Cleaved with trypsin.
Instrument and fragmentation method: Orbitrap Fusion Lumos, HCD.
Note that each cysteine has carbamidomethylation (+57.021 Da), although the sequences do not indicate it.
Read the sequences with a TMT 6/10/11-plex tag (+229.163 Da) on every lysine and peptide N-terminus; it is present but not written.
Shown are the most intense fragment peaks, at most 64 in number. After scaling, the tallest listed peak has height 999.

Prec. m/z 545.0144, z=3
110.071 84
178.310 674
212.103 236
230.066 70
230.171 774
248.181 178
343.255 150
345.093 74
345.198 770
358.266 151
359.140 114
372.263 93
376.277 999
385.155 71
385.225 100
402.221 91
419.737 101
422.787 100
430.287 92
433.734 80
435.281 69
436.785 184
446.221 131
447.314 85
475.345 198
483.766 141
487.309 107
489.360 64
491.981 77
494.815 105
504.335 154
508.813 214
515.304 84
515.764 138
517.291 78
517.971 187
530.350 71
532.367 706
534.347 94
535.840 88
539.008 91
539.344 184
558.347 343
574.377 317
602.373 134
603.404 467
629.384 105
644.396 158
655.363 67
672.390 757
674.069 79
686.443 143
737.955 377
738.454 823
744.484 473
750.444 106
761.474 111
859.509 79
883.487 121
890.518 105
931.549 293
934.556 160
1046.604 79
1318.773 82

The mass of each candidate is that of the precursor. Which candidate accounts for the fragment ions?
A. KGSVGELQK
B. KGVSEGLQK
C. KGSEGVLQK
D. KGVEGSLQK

KGVEGSLQK, choice D. Matches (b and y ions) = 5 for A, 7 for B, 5 for C and 9 for D.

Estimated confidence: 0.99
Matched peaks: [(376.28, "y1"), (504.34, "y2"), (761.47, "y5"), (890.52, "y6"), (1046.60, "y8"), (372.26, "b3^2+"), (436.79, "b4^2+"), (508.81, "b6^2+"), (629.38, "b8^2+"), (358.27, "y1-18"), (487.31, "y2-17"), (686.44, "y4-18"), (539.01, "p-18^3+"), (539.34, "p-17^3+"), (230.17, "whole tag")]
Probable second peptide in the scan: LSQNPNM(ox)AGVK (3+, m/z 544.98): b2 430.29, y2 475.35, y3 532.37, b3 558.35, y4 603.40, b4 672.39, y5 750.44, b6 883.49